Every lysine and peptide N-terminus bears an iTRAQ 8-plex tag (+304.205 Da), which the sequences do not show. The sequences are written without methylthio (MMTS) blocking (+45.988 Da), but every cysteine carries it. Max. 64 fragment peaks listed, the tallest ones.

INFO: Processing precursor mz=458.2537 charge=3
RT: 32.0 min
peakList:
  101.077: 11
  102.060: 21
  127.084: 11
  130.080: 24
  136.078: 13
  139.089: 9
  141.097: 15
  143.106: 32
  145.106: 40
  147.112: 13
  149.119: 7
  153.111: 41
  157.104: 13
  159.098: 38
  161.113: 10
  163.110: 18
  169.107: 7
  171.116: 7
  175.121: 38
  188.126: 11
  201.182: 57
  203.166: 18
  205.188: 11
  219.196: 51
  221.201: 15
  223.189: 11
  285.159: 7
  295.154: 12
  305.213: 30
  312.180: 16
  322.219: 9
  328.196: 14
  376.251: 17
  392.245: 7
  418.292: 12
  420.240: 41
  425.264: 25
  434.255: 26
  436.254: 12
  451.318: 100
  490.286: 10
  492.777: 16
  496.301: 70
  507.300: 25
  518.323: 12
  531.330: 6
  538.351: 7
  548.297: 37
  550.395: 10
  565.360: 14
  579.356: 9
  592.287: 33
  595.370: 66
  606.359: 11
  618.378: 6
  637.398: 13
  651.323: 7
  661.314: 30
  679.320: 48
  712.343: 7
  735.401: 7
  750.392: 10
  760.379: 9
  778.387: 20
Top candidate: DGDSVVALHR
Posterior probability: 0.99
Mass error: -1.5 ppm
Matched intensity: 34%
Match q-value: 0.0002
Order taken from the database: G2-D3
Matched peaks: 175.121 y1, 295.154 y2-NH3, 305.213 intact tag, 312.180 y2, 392.245 a1, 420.240 b1, 425.264 y3, 496.301 y4, 592.287 b3, 595.370 y5, 651.323 a4, 661.314 b4-H2O, 679.320 b4, 750.392 a5, 760.379 b5-H2O, 778.387 b5

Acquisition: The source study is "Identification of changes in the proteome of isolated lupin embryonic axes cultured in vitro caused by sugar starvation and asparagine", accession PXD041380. Species listed for the study: Lupinus albus and Lupinus mutabilis. Proteins were proteolysed with trypsin. These spectra were measured on Q Exactive.